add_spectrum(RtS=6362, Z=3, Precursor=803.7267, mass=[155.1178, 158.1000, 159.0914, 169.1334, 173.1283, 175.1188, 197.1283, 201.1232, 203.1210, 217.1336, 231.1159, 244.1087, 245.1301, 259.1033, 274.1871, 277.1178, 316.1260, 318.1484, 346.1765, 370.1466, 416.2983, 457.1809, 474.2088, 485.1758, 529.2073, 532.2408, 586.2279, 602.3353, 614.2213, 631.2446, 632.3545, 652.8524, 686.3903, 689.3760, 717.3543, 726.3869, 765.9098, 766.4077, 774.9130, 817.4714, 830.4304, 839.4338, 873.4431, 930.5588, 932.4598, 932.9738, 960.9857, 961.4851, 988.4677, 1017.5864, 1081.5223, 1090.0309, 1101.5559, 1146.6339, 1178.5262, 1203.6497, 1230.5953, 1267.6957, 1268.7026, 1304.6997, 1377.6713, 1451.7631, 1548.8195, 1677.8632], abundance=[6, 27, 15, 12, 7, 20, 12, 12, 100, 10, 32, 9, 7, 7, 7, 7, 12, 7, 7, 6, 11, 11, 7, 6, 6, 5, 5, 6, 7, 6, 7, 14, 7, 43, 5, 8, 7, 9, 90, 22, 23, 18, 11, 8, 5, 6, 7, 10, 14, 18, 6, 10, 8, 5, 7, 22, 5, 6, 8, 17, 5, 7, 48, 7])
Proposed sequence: MVSGNGWEPFTGESLKGGGMLVR
ID confidence: 99%
Other possibilities: -
Calculated monoisotopic mass: 2408.1617 Da
Cleavages seen: 16 of 22
From protein: LysM domain protein (SPO1062, Q5LUJ2)
Location: 118-140
Organism: Ruegeria pomeroyi
Observed mass: 2408.158 Da
Explained peaks: 159.0914 (imm. W), 173.1283 (SL-CO internal), 175.1188 (y(1)), 201.1232 (SL internal), 203.1210 (a(2)), 217.1336 (PF-CO internal), 231.1159 (b(2)), 244.1087 (GW internal), 245.1301 (PF internal), 259.1033 (SGN internal), 274.1871 (y(2)), 316.1260 (SGNG internal), 318.1484 (b(3)), 346.1765 (PFT internal), 529.2073 (b(6)-NH3), 532.2408 (PFTGE internal), 632.3545 (y(6)), 652.8524 (y(13)^2+), 689.3760 (y(7)), 726.3869 (y(14)^2+), 765.9098 (y(15)-H2O^2+), 766.4077 (y(15)-H2O^2+ isotope), 774.9130 (y(15)^2+), 817.4714 (y(8)), 830.4304 (y(16)-H2O^2+), 839.4338 (y(16)^2+), 930.5588 (y(9)), 960.9857 (y(18)^2+), 961.4851 (y(18)^2+ isotope), 1017.5864 (y(10)), 1081.5223 (y(21)-NH3^2+), 1090.0309 (y(21)^2+), 1146.6339 (y(11)), 1203.6497 (y(12)), 1304.6997 (y(13)), 1451.7631 (y(14)), 1548.8195 (y(15)), 1677.8632 (y(16))

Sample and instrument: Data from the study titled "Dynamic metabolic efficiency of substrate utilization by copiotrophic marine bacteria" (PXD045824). Species listed for the study: Alteromonas macleodii and Ruegeria pomeroyi DSS-3. Sample details: strain: DSS-3; material: cells; medium: glucose + acetate. Protease: trypsin. MS instrument: Orbitrap Fusion.